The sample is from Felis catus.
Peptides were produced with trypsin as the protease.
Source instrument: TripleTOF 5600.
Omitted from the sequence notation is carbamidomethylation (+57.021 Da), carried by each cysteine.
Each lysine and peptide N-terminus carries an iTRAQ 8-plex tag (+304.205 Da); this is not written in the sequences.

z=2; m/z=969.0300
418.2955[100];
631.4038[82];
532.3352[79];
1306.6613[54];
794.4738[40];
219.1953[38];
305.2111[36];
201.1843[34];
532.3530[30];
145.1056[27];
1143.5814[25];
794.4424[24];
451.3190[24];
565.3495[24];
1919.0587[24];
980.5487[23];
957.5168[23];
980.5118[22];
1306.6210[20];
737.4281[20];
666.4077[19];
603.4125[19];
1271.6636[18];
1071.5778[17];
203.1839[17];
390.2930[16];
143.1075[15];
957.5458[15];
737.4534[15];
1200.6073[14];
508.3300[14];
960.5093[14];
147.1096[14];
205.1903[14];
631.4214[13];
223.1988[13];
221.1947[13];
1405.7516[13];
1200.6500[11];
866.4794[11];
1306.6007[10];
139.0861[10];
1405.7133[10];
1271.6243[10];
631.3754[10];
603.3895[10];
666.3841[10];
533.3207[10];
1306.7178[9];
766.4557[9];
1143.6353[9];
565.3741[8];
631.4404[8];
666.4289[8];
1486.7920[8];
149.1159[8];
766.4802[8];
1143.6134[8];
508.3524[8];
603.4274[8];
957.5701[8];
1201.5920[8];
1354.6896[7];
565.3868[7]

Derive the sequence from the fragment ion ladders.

Precursor: m/z 969.0300; charge: 2+; neutral mass: 1936.045 Da.

y series (read from the C-terminus; start 19.018, water plus a proton):
y1 451.3190: +432.3012 = K(+304.21)
y2 508.3300: +57.0110 = G
y4 666.4077: +158.0777 = possibly A + S, or G + T
y5 737.4534: +71.0457 = A
y6 866.4794: +129.0260 = E
y8 1143.5814: +277.1020 = possibly N + Y
y9 1306.6613: +163.0799 = Y
y10 1405.7133: +99.0520 = V
The gap from the last y ion to the whole peptide (MH+) is 531.34, which corresponds to possibly A + R, or L/I + N, or Q + V, after taking off the terminal +304.21

Series: b; read from: N-terminus; start: a proton (1.007):
b1 418.2955: +417.2882 = L/I with the terminal +304.21
b2 532.3352: +114.0397 = N
b3 631.4038: +99.0686 = V
b4 794.4738: +163.0700 = Y
b5 957.5458: +163.0720 = Y
b6 1071.5778: +114.0320 = N
b7 1200.6073: +129.0295 = E
b8 1271.6636: +71.0563 = A

These singly charged ions give only part of the sequence: LNVYYNEA[158.0777]GK. Read L as L or I.

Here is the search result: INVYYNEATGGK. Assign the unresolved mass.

TG weighs 158.069, for the gap of 158.0777.
Its calculated mass is 1936.052 Da, and the precursor gives 1936.045.

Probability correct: 99%
Fragment matches:
418.2955: b1
631.4038: b3
532.3352: b2
1306.6613: y9
794.4738: b4
305.2111: intact tag
1143.5814: y8
451.3190: y1
980.5487: y7
666.4077: y4
603.4125: a3
1271.6636: b8
1071.5778: b6
957.5458: b5
737.4534: y5
1200.6073: b7
508.3300: y2
960.5093: precursor-NH3 2+
866.4794: y6
1405.7133: y10
766.4802: a4
1354.6896: b9-H2O